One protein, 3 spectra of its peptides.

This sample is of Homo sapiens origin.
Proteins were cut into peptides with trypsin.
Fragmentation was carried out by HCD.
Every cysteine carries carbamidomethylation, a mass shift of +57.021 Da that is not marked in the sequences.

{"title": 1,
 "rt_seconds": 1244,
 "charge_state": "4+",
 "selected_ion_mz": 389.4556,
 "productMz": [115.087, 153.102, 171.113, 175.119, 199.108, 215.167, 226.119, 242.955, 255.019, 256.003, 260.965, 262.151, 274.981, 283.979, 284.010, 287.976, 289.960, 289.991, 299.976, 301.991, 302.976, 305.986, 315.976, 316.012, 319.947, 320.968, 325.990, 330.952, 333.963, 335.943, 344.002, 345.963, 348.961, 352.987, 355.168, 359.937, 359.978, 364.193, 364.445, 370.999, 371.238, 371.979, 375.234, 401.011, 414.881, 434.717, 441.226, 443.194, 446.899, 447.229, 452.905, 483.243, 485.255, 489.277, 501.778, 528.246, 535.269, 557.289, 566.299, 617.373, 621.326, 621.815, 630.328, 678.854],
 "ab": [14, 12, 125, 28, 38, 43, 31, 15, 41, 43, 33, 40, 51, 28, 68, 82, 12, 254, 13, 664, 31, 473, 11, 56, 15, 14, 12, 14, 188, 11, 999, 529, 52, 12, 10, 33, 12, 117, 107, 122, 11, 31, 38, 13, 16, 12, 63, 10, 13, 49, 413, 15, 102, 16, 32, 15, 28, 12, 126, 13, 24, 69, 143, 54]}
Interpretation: TPPQENRDKNLSR
Assignment confidence: secure
Peak annotations:
171.113  a(2)+
175.119  y(1)+
199.108  b(2)+
262.151  y(2)+
364.193  y(12)++++
364.445  y(12)++++ M+1
375.234  y(3)+
452.905  y(11)+++
485.255  y(12)+++
489.277  y(4)+
501.778  y(8)++
557.289  y(9)-H2O++
566.299  y(9)++
617.373  y(5)+
621.326  y(10)-H2O++
621.815  y(10)-NH3++
630.328  y(10)++
678.854  y(11)++

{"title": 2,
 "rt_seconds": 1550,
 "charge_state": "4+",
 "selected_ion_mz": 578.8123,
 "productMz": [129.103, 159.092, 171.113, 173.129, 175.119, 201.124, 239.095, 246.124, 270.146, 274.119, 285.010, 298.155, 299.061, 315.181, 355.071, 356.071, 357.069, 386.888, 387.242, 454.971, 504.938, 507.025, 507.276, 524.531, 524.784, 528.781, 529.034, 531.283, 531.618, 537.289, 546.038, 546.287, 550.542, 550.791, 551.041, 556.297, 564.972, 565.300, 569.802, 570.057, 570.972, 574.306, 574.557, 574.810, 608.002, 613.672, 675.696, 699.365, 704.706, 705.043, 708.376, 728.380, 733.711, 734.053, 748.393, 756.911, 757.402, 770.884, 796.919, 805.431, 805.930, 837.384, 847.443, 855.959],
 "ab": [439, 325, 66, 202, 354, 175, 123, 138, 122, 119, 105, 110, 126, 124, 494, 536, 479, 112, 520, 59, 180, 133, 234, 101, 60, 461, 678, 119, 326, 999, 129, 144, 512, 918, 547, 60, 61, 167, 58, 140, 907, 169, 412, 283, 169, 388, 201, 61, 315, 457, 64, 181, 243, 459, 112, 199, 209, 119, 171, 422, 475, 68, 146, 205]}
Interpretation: ISSWKTPPQENRDKNLSRR
Assignment confidence: secure
Peak annotations:
159.092  imm. W
173.129  a(2)+
175.119  y(1)+
201.124  b(2)+
246.124  internal SW-CO
270.146  b(3)-H2O+
274.119  internal SW
315.181  internal WK
386.888  y(9)+++
387.242  y(6)++
504.938  y(12)+++
507.025  y(16)++++
507.276  y(16)++++ M+1
528.781  y(17)++++
529.034  y(17)++++ M+1
537.289  y(13)+++
550.542  y(18)++++
550.791  y(18)++++ M+1
551.041  y(18)++++ M+2
570.972  y(14)+++
574.306  precursor-H2O++++
574.557  precursor-NH3++++
574.810  precursor-NH3++++ M+1
613.672  y(15)+++
675.696  y(16)+++
699.365  y(11)-H2O++
704.706  y(17)+++
705.043  y(17)+++ M+1
708.376  y(11)++
733.711  y(18)+++
748.393  y(12)-NH3++
756.911  y(12)++
796.919  y(13)-NH3++
805.431  y(13)++
805.930  y(13)++ M+1
847.443  y(14)-NH3++
855.959  y(14)++

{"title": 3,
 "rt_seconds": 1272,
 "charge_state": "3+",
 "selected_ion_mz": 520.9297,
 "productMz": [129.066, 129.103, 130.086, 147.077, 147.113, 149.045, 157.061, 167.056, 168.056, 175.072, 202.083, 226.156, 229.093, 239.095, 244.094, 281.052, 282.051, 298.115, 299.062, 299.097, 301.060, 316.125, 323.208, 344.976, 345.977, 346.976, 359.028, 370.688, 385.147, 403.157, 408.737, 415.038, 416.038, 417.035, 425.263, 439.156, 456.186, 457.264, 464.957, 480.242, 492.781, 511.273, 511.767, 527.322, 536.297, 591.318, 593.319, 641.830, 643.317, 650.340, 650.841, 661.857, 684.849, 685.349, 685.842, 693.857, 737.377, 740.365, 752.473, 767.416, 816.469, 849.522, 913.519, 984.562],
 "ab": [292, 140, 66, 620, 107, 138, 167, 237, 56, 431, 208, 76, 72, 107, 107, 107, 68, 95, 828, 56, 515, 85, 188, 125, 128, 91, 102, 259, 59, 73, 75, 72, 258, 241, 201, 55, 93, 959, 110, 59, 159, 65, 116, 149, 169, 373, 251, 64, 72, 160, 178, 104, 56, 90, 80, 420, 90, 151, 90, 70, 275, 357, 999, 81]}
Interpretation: SSSNNSAPPKPM(+15.99)SLK
Assignment confidence: secure
Peak annotations:
129.103  y(1)-H2O+
130.086  y(1)-NH3+
147.077  a(2)+
147.113  y(1)+
157.061  b(2)-H2O+
175.072  b(2)+
202.083  internal SN
226.156  internal PK
229.093  internal NN
244.094  b(3)-H2O+
298.115  internal SNN-H2O
316.125  internal SNN
323.208  internal PPK
403.157  internal SSNN
408.737  y(7)++
425.263  y(8)-CH4SO++
457.264  y(8)++
492.781  y(9)++
527.322  y(5)-CH4SO+
536.297  y(10)++
591.318  y(5)+
593.319  y(11)++
641.830  y(12)-NH3++
650.340  y(12)++
650.841  y(12)++ M+1
661.857  y(13)-CH4SO++
684.849  y(13)-H2O++
685.349  y(13)-NH3++
693.857  y(13)++
737.377  y(14)++
752.473  y(7)-CH4SO+
816.469  y(7)+
849.522  y(8)-CH4SO+
913.519  y(8)+
984.562  y(9)+

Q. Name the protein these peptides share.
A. T-complex protein 10A homolog 1 (TCP10L, Q8TDR4).

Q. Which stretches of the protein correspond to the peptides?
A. SSSNNSAPPKPMSLK (157-171), ISSWKTPPQENRDKNLSRR (175-193), TPPQENRDKNLSR (180-192).

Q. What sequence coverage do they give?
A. 16% of the sequence (34 out of 215 residues).